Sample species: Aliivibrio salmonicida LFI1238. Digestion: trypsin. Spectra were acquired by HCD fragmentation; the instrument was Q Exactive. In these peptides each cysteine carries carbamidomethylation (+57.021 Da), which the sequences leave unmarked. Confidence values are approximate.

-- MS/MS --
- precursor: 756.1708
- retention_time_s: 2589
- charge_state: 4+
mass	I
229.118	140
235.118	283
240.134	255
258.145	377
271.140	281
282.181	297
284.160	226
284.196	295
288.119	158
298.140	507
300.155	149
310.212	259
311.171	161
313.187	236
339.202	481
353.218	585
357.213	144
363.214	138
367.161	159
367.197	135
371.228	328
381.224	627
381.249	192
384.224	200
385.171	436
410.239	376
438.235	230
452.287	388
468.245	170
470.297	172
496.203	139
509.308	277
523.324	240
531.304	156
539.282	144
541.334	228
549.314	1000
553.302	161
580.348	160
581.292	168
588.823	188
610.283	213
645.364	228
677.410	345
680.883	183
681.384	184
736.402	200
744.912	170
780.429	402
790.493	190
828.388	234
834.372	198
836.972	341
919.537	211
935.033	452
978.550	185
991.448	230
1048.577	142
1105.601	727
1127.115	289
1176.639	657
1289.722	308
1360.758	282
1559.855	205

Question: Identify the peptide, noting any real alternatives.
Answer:
#1 AVLSVAVEPAESPVIAQALAGEEIKPAPHK, probability 0.99

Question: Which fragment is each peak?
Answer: 229.118 internal VE | 235.118 internal PH | 240.134 internal SVA-18 | 258.145 internal SVA | 271.140 internal AQA | 284.160 internal SPV | 284.196 b3 | 288.119 internal AES | 298.140 internal EPA | 300.155 internal AVE | 310.212 internal PVI | 313.187 internal IAQ | 353.218 b4-18 | 357.213 internal SVAV | 363.214 y3-18 | 371.228 b4 | 381.224 y3 | 381.249 internal PVIA | 384.224 internal IAQA | 385.171 internal PAES | 452.287 b5-18 | 470.297 b5 | 509.308 internal PVIAQ | 523.324 b6-18 | 541.334 b6 | 549.314 y5 | 553.302 y10^2 | 580.348 internal PVIAQA | 581.292 internal PAESPV | 588.823 y11^2 | 645.364 y12^2 | 677.410 y6 | 680.883 y13^2 | 681.384 y13^2 13C | 736.402 y14-17^2 | 744.912 y14^2 | 780.429 y15^2 | 790.493 y7 | 836.972 y16^2 | 919.537 y8 | 935.033 y18^2 | 978.550 y19^2 | 1048.577 y9 | 1105.601 y10 | 1127.115 y22^2 | 1176.639 y11 | 1289.722 y12 | 1360.758 y13 | 1559.855 y15

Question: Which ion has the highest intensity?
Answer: The ion observed at m/z 549.314 is y5. It represents the last 5 residues (PAPHK), charge 1+.